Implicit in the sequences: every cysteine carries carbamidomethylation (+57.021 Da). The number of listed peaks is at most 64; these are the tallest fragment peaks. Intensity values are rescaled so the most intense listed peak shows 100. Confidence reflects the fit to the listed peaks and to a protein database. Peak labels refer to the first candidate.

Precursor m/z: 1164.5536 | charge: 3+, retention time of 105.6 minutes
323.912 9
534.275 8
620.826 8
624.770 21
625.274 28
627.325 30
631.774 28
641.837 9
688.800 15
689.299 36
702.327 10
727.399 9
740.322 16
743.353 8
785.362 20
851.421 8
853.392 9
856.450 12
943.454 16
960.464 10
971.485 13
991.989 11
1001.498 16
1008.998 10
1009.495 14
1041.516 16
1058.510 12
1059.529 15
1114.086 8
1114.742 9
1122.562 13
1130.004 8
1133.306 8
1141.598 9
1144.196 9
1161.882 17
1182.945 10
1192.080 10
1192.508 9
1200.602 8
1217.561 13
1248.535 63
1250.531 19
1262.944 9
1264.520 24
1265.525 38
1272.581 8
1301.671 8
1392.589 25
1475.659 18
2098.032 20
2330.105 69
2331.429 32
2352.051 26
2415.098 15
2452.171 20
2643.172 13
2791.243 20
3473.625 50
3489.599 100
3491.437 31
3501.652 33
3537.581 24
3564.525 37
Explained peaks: 1248.54: y11 | 624.77: y11(2+) | 688.80: y12(2+) +Q | 1475.66: y13 +V | 851.42: y15(2+) +LI | 2352.05: y22 | 727.40: b7 | 856.45: b8 +E | 1041.52: b10 +NA | 1217.56: y23-NH3(2+) | 1122.56: b11-H2O | 2098.03: b21-H2O | 625.27: y11(2+) isotope
Best hit: EQVSALVENAVSGNSM[+15.9949]GTLIVQPSGCGEQNMIR [fairly high]
Modified residues: oxidation on M16
Chemical formula: C142H239N43O53S3
Theoretical neutral mass: 3490.6491 Da
Mass error: -2.9 ppm
Explained intensity: 21%
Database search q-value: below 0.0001
Observed mass: 3490.639 Da

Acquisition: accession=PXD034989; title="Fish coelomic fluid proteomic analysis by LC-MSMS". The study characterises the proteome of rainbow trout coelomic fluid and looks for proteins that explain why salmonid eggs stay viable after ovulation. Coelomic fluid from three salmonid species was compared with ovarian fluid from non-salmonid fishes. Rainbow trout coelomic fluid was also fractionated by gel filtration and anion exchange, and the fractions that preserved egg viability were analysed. Proteolytic enzyme: trypsin. Acquisition was done on timsTOF Pro.